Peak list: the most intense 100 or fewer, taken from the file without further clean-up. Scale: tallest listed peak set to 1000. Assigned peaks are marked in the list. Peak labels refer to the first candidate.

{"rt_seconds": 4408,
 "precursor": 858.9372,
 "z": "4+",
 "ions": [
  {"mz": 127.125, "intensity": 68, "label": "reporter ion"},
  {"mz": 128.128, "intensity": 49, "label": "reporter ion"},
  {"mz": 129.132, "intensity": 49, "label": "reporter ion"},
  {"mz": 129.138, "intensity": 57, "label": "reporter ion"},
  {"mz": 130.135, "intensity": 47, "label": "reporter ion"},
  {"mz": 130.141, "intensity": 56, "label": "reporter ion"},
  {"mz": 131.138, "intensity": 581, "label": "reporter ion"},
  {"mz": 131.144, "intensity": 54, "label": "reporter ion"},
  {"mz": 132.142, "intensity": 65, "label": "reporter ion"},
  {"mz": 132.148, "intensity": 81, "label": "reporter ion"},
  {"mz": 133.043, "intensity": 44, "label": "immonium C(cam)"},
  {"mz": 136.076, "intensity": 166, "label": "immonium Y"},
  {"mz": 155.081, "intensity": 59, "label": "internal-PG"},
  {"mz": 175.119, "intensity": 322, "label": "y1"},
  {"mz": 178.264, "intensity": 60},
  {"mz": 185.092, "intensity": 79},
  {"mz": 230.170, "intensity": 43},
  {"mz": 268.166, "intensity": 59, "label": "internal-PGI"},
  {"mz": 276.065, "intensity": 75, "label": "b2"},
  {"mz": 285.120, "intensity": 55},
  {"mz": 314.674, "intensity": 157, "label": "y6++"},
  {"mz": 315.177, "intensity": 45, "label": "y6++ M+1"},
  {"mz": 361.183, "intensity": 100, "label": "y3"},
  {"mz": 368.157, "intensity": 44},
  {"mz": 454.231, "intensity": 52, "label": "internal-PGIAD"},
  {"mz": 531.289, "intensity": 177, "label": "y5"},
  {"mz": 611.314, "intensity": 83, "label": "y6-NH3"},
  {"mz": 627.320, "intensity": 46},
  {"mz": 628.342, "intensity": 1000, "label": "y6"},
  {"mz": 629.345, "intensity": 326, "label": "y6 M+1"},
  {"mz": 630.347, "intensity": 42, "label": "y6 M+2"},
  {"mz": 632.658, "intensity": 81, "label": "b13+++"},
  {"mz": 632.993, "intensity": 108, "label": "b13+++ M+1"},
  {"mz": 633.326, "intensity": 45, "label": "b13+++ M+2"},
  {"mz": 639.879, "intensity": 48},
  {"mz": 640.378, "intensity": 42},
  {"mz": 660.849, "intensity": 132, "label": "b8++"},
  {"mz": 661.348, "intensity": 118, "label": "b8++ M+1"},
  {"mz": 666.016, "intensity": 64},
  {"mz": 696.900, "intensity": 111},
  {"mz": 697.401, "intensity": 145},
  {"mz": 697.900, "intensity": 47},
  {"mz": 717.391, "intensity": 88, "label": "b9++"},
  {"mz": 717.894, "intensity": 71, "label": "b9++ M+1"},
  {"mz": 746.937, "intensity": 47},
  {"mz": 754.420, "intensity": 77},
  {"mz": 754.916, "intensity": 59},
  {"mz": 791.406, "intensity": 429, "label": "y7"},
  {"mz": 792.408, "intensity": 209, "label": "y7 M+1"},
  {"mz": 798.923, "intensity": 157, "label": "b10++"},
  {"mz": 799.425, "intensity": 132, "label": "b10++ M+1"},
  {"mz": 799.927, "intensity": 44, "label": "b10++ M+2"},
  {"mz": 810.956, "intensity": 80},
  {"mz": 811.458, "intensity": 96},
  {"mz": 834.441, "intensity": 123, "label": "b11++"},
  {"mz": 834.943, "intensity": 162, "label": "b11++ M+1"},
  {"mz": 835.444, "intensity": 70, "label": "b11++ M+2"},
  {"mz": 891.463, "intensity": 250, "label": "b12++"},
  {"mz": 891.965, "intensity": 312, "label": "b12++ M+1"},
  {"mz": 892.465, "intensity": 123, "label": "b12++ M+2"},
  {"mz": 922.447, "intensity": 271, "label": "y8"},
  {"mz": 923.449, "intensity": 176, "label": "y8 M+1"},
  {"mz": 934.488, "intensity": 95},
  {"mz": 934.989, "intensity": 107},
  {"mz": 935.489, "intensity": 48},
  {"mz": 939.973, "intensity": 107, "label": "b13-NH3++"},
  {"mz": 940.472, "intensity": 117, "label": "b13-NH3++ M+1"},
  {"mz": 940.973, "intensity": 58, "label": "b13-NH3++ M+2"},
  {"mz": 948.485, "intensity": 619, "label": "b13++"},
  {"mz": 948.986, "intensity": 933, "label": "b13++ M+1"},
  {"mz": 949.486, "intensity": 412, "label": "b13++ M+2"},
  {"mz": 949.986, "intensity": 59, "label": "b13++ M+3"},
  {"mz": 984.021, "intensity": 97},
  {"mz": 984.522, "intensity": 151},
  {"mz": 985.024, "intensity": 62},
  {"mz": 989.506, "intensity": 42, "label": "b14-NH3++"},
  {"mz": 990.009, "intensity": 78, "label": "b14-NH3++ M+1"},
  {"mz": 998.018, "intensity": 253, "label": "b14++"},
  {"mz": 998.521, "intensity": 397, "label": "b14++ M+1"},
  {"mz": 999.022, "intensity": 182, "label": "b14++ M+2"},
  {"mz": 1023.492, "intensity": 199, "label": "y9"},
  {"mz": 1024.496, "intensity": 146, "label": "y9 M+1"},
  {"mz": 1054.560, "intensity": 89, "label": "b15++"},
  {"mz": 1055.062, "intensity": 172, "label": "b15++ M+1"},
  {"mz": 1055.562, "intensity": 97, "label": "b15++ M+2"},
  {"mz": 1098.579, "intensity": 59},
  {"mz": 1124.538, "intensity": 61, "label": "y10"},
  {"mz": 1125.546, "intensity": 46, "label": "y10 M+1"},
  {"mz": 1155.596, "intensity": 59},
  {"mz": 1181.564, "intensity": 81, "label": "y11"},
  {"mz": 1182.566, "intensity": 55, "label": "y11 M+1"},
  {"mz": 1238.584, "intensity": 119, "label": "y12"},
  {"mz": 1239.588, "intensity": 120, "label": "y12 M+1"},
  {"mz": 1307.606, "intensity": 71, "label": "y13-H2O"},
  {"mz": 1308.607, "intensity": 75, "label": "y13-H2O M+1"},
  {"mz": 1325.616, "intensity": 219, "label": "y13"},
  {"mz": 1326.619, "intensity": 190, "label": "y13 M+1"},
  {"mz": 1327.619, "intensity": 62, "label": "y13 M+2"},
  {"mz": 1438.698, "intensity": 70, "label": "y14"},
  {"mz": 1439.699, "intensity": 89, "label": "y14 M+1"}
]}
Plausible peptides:
#1 C[+57.0215]DIDIRK[+304.2071]DLYANNVLSGGTTMYPGIADR - near certain
Chemical formula: C141[13C]7H239N39[15N]2O48S2
Calculated monoisotopic mass: 3431.7138 Da
Precursor neutral mass: 3431.720 Da
Residues the ladder does not order: C1-D2, I3-D8, G24-I25, A26-D27

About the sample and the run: The sample was taken from Mus musculus. The sample: material: heart. The protease here was trypsin. Acquisition: HCD on Orbitrap Fusion Lumos.